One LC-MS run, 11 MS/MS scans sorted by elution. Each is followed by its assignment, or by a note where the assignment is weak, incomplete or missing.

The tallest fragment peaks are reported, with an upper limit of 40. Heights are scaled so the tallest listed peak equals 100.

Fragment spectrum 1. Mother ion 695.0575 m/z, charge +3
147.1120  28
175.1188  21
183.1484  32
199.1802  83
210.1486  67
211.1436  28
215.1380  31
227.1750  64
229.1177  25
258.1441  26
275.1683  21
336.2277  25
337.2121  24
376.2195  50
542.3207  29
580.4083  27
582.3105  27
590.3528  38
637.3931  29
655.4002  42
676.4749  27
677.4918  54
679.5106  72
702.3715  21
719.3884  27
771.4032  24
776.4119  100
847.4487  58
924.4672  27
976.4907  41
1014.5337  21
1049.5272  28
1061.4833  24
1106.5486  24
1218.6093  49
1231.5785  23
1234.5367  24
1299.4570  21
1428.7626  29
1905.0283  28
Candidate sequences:
1. IILDTVPILEEAGETLTQK (0.99)
Assigned peaks:
- y1, 147.1120
- internal-PI-CO, 183.1484
- a2, 199.1802
- internal-PI, 211.1436
- internal-TL, 215.1380
- b2, 227.1750
- internal-LD, 229.1177
- y2-NH3, 258.1441
- y2, 275.1683
- y3, 376.2195
- internal-PILEE, 582.3105
- y5, 590.3528
- b6-H2O, 637.3931
- b6, 655.4002
- y6-NH3, 702.3715
- y6, 719.3884
- y7, 776.4119
- y8, 847.4487
- y9, 976.4907
- y11, 1218.6093
- y13, 1428.7626

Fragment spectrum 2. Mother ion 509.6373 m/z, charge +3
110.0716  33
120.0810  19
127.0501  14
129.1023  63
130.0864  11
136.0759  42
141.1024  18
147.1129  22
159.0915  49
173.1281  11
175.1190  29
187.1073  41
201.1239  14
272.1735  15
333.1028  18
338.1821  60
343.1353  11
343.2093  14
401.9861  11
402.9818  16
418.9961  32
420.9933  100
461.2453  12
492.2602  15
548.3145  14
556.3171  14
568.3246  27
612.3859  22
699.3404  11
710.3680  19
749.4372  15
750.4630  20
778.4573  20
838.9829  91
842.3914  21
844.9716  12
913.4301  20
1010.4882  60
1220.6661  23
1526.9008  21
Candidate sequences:
1. ARPGSVPLHLNPLR (0.90)
Assigned peaks:
- immonium H, 110.0716
- y1, 175.1190
- b6, 568.3246
- y5, 612.3859
- y6, 749.4372
- a8, 750.4630
- b8, 778.4573
- p, 1526.9008

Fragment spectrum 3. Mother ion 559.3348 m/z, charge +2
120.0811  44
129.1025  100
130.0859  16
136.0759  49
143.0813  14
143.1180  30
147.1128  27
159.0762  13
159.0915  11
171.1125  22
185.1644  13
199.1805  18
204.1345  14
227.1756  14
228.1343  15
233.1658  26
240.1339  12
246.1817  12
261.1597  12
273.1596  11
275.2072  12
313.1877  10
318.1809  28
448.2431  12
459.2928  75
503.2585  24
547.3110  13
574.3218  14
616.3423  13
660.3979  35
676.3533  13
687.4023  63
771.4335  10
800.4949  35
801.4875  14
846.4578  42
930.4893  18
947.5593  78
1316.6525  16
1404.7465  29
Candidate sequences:
1. AVFIIDPSKK (0.99)
Assigned peaks:
- immonium F, 120.0811
- y1-H2O, 129.1025
- y1-NH3, 130.0859
- a2, 143.1180
- y1, 147.1128
- b2, 171.1125
- internal-II-CO, 199.1805
- internal-II, 227.1756
- internal-FI-CO, 233.1658
- internal-FI, 261.1597
- y2, 275.2072
- internal-PSK, 313.1877
- b3, 318.1809
- y4, 459.2928
- y5, 574.3218
- y6, 687.4023
- y7, 800.4949
- y8, 947.5593

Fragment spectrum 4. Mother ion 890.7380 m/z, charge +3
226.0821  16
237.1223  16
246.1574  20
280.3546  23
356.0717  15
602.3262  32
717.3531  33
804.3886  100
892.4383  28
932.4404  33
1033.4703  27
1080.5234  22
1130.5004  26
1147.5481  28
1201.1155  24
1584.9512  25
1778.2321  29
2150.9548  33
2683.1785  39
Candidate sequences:
1. TYKEESELVEGEENTQSDQDIAR (0.90)
Assigned peaks:
- a2, 237.1223
- y2, 246.1574
- y5, 602.3262
- y6, 717.3531
- y7, 804.3886
- y8, 932.4404
- y9, 1033.4703
- y10-NH3, 1130.5004
- y10, 1147.5481

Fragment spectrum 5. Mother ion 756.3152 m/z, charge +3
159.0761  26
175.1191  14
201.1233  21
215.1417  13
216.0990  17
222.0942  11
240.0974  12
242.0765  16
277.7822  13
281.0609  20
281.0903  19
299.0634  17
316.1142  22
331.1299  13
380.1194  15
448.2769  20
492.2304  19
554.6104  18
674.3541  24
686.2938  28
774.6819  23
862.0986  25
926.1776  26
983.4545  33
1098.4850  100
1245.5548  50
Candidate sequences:
1. SAGSDSSDSDLFDGHDEEQIR (0.90)
Assigned peaks:
- b2, 159.0761
- y1, 175.1191
- b3, 216.0990
- y8^2+, 492.2304
- y5, 674.3541
- y8, 983.4545
- y9, 1098.4850
- y10, 1245.5548

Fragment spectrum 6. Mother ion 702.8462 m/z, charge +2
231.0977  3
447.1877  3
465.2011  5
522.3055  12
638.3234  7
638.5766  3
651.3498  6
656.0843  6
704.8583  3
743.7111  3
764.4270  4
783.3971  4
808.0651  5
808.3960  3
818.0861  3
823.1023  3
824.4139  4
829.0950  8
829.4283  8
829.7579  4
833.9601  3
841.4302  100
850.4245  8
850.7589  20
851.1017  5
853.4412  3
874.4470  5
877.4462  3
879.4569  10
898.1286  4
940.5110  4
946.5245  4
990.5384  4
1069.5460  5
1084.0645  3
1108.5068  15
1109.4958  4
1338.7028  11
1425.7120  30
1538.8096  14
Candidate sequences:
1. YATEVPPNFNPR (0.90)
Assigned peaks:
- b4-H2O, 447.1877
- b4, 465.2011
- y7-NH3, 824.4139
- y7, 841.4302
- y8, 940.5110
- y9, 1069.5460

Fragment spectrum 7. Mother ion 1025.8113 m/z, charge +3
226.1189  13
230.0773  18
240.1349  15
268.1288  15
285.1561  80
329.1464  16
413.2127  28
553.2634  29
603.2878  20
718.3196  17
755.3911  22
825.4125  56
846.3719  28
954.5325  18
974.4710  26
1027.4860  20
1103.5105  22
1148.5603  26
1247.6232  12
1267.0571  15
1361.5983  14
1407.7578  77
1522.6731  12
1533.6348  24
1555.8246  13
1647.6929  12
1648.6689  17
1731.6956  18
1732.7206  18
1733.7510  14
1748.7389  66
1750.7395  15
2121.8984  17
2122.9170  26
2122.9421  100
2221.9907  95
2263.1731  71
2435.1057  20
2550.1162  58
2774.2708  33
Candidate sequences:
1. NGIQIDNVVGGFITNGDEEEKQDNNNNK (0.99)
Assigned peaks:
- internal-DN, 230.0773
- b3-NH3, 268.1288
- b3, 285.1561
- internal-DNV, 329.1464
- b4, 413.2127
- y5, 603.2878
- y6, 718.3196
- y7, 846.3719
- y8, 974.4710
- y9, 1103.5105
- y23-NH3^2+, 1267.0571
- y11, 1361.5983
- y13, 1533.6348
- y14, 1647.6929
- y15-NH3, 1731.6956
- y15, 1748.7389
- y19, 2122.9170
- y20, 2221.9907
- y22, 2435.1057
- y23, 2550.1162
- y25-NH3, 2774.2708

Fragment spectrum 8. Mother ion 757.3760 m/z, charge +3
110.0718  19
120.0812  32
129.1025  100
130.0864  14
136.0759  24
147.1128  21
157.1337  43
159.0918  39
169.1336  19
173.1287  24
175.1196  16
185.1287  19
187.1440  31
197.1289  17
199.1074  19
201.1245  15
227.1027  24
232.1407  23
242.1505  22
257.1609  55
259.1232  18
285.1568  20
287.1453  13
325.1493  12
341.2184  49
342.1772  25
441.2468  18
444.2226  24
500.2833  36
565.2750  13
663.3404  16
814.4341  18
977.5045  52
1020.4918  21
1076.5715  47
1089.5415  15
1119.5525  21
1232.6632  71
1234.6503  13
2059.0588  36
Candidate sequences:
1. ALTEEEIDHIVEVEYPNAAK (0.90)
Assigned peaks:
- immonium H, 110.0718
- y1-H2O, 129.1025
- y1-NH3, 130.0864
- immonium Y, 136.0759
- y1, 147.1128
- a2, 157.1337
- b2, 185.1287
- y2-NH3, 201.1245
- y5, 500.2833
- y6, 663.3404
- y9, 1020.4918
- y10, 1119.5525
- y11, 1232.6632

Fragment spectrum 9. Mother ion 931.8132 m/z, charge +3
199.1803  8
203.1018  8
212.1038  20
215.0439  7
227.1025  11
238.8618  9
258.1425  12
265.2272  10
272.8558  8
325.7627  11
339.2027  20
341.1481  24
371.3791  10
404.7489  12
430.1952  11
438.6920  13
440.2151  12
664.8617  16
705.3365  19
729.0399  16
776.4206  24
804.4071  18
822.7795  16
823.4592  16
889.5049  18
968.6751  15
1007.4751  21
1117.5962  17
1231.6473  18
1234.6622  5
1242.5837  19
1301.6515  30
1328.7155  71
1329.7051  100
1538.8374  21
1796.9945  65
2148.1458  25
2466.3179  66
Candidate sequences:
1. TTNVNNSYIFTPIPNEVINATITEK (0.90)
Assigned peaks:
- b2, 203.1018
- y2-H2O, 258.1425
- internal-PNEV, 440.2151
- y12^2+, 664.8617
- y7, 776.4206
- y8, 889.5049
- b9, 1007.4751
- y10, 1117.5962
- y11, 1231.6473
- y12, 1328.7155
- y14, 1538.8374

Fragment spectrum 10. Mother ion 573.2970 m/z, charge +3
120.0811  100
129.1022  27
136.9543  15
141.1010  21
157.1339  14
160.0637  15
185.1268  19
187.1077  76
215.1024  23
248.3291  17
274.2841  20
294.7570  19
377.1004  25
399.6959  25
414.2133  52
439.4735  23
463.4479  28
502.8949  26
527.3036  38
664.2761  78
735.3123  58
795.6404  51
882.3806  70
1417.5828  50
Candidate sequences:
1. LWNLPVIFAC[Carbamidomethyl]ENNK (0.90)
Assigned peaks:
- immonium F, 120.0811
- y1-H2O, 129.1022
- b3, 414.2133
- b4, 527.3036
- y5, 664.2761
- y6, 735.3123
- y7, 882.3806

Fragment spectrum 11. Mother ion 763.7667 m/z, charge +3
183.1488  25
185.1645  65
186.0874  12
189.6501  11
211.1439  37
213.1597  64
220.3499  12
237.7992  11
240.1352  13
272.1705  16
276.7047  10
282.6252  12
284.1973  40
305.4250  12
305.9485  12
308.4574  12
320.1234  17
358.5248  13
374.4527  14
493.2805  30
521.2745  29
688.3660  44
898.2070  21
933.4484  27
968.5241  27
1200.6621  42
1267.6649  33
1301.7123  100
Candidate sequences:
1. LVAAPLYFITVQALDKNEGVK (0.60)
Assigned peaks:
- internal-PL-CO, 183.1488
- a2, 185.1645
- internal-PL, 211.1439
- b2, 213.1597
- internal-AAP, 240.1352
- b3, 284.1973
- internal-PLYF, 521.2745
- y11, 1200.6621
- y12, 1301.7123

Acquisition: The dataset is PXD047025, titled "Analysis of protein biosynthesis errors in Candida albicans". The origin of the sample is Candida albicans. Glass-bead lysis, then 12% SDS-PAGE with 8 gel fractions per lane and in-gel tryptic digestion. C18 nanoLC with a 92 min gradient on a Q Exactive, DDA top-10 HCD. Reinjections used exclusion lists of the most abundant peptides. Sample conditions: strain: T0; genotype: wild type; material: cells; medium: YPD; time: exponential phase (OD 1.0-1.5). Protein cleavage by trypsin. MS instrument: Q Exactive.